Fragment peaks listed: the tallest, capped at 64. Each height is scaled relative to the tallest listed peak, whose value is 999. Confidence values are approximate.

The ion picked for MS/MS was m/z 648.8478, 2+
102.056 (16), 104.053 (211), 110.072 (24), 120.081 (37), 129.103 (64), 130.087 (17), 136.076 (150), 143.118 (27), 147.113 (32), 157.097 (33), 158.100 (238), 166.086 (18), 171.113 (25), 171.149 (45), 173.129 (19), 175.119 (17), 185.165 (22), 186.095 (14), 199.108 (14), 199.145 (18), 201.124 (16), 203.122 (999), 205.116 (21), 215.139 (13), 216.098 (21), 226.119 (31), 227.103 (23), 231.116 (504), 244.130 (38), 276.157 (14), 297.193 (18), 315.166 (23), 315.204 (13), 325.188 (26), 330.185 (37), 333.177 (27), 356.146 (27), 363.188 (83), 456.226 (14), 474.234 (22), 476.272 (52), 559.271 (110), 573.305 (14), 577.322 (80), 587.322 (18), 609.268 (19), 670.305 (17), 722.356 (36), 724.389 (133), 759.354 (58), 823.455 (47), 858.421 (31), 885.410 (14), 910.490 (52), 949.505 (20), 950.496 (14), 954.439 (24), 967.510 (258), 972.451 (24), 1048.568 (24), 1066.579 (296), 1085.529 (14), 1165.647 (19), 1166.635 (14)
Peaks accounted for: 147.113 is y1 +K; 276.157 is y2 +E; 363.188 is y3 +S; 476.272 is y4 +L; 577.322 is y5 +T; 724.389 is y6 +F; 823.455 is y7 +V; 910.490 is y8 +S; 967.510 is y9 +G; 1066.579 is y10 +V; 1165.647 is y11 +V; 231.116 is b2 +MV; 330.185 is b3 +V; 474.234 is b5 +GS; 573.305 is b6 +V; 129.103 is y1-H2O; 130.087 is y1-NH3; 949.505 is y9-H2O; 1048.568 is y10-H2O; 456.226 is b5-H2O; 203.122 is a2; 157.097 is internal VG; 171.149 is internal VV-CO; 173.129 is internal LS-CO; 199.145 is internal VV; 201.124 is internal LS; 215.139 is internal TL; 226.119 is internal VGS-H2O; 244.130 is internal VGS; 102.056 is Imm-E; 104.053 is Imm-M; 120.081 is Imm-F
Interpretation: MVVGSVFTLSEK
Conf.: 99%
Modified residues: none
Theoretical neutral mass: 1295.6795 Da
Precursor error: +1.2 ppm
Bonds covered: 11 of 11
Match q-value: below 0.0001
Protein: Uncharacterized 26.9 kDa protein in nqo8 5'region (P29910)
Species: Paracoccus denitrificans
Looks chimeric with: KAYDMIYSIVAEPEEGK/3 at m/z 648.32, with 333.177 is y3; 559.271 is y5; 609.268 is b5; 722.356 is b6; 759.354 is y7; 858.421 is y8; 972.451 is b8; 1085.529 is b9

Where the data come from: Derived from Paracoccus denitrificans PD1222. The sample: strain: PD1222; material: cells; time: mid-exponential phase; extract: SDS lysate, tryptic peptides (SP3). The proteins were cleaved with trypsin. The instrument was Q Exactive.